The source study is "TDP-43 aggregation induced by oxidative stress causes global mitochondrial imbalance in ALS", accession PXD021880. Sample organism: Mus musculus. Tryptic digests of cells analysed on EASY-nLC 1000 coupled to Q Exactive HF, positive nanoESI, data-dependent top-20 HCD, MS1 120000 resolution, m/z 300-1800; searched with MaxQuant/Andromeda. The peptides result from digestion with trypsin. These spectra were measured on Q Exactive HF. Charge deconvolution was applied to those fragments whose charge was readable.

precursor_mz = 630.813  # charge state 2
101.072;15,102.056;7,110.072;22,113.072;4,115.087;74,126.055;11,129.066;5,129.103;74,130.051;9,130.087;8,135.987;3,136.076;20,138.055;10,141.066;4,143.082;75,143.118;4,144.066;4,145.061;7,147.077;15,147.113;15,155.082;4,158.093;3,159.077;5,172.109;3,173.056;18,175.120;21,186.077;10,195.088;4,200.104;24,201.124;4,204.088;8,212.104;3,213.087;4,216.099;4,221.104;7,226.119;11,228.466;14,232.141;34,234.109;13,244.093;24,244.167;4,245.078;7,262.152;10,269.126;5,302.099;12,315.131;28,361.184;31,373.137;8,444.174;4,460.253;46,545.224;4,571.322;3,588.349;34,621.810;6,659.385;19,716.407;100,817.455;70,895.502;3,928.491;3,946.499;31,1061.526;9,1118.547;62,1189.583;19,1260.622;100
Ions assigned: precursor = 1260.62, y6 = 716.41, b2 = 143.08, a2 = 115.09, y7 = 817.46, y10 = 1118.55, y3 = 460.25, y4 = 588.35, y2 = 361.18, y8 = 946.50, b4 = 315.13, int AGD = 244.09, b3 = 200.10, y1 = 175.12, y11 = 1189.58, y5 = 659.39, int GD = 173.06, int AG-CO = 101.07, int GDE = 302.10, y9 = 1061.53, int AGDE = 373.14, int GD-CO = 145.06, int DE = 245.08, E immonium = 102.06, precursor-H2O²⁺ = 621.81, int AG = 129.07, int TG = 159.08, b6 = 545.22, b5 = 444.17, int TG-H2O = 141.07, a3 = 172.11, y1-NH3 = 158.09, y4-NH3 = 571.32, y8-H2O = 928.49
Candidates:
* AAGDETGAKVE(cam)R | 0.75
Measured neutral mass: 1259.611 Da